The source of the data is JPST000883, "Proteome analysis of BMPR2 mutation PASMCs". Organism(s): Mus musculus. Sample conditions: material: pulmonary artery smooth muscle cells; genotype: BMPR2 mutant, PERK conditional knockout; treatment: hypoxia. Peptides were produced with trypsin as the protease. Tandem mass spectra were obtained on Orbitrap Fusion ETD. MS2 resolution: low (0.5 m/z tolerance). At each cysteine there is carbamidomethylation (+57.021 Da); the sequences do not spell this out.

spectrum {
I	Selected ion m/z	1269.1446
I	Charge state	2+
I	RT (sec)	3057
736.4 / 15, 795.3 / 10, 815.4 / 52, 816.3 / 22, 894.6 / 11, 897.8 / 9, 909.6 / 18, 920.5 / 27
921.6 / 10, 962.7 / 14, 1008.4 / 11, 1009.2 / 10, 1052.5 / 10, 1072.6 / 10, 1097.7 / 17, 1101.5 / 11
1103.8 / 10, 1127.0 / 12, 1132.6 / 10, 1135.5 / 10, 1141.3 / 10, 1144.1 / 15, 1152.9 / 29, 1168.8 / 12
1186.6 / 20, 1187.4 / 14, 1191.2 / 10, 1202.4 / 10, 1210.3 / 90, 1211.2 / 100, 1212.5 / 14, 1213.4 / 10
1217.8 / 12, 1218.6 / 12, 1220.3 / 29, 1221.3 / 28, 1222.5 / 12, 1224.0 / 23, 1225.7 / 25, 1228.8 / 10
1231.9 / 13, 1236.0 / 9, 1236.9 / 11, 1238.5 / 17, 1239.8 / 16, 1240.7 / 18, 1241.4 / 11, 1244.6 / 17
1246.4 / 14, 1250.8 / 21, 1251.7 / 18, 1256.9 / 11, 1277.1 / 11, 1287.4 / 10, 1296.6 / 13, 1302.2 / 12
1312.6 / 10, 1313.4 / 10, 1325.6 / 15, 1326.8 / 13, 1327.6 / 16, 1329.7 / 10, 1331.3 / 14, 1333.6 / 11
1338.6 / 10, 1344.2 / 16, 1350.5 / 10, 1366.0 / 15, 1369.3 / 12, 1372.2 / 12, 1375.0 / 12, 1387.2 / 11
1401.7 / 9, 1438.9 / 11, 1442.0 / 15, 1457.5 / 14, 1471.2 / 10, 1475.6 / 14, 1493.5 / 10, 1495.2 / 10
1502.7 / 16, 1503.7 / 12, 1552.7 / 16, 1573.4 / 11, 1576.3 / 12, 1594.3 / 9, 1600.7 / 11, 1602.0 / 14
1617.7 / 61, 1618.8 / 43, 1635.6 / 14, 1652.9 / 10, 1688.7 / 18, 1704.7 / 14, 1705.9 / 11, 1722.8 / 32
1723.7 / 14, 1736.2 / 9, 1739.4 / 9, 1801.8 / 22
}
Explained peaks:
y7: 736.4
y9: 920.5
y17: 1722.8
b7: 815.4
b10: 1101.5
b14: 1502.7
b15: 1617.7
b16: 1688.7
b17: 1801.8
y12-H2O: 1244.6
b15-NH3: 1600.7
b7 isotope: 816.3
y9 isotope: 921.6
b14 isotope: 1503.7
b15 isotope: 1618.8
y17 isotope: 1723.7
Rank 1: VLFRPSDATNSSNLDALSSNTSLK
Match confidence: highly likely
Next best: nothing close
Molecular formula: C107H177N31O40
Monoisotopic mass: 2536.2769 Da
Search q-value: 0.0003
Source protein: ER membrane protein complex subunit 5 (Mmgt1, Q8K273)
Residues whose order the peaks leave open: V1-D7, A8-N10, S11-L14, S18-K24